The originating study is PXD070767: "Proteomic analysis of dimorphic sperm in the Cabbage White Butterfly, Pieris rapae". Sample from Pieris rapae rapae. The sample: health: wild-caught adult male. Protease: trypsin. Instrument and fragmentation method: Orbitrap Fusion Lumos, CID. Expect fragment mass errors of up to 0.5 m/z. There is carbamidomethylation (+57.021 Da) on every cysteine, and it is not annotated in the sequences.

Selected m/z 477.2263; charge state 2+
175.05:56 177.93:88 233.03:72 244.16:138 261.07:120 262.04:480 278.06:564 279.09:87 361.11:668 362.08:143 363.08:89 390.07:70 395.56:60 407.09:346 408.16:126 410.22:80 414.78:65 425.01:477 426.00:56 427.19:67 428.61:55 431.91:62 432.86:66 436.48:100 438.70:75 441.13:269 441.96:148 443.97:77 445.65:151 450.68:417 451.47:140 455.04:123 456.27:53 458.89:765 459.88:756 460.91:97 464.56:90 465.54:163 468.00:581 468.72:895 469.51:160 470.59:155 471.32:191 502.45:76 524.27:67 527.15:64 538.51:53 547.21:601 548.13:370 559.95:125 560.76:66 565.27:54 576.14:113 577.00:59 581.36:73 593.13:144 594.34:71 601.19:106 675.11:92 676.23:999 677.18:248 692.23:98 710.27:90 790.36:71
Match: YNEWVSR [0.99]
Mods: none; Theoretical neutral mass: 952.4403 Da; Backbone bonds with an ion: 6 of 6; Neutral mass: 952.438 Da
Ion assignments: 175.05 [y1 +R] | 262.04 [y2 +S] | 361.11 [y3 +V] | 547.21 [y4 +W] | 676.23 [y5 +E] | 790.36 [y6 +N] | 395.56 [y6^2+] | 278.06 [b2 +YN] | 407.09 [b3 +E] | 593.13 [b4 +W] | 692.23 [b5 +V] | 261.07 [b2-NH3] | 390.07 [b3-NH3] | 576.14 [b4-NH3] | 675.11 [b5-NH3] | 468.00 [parent-H2O^2+] | 362.08 [y3 isotope] | 408.16 [b3 isotope] | 677.18 [y5 isotope]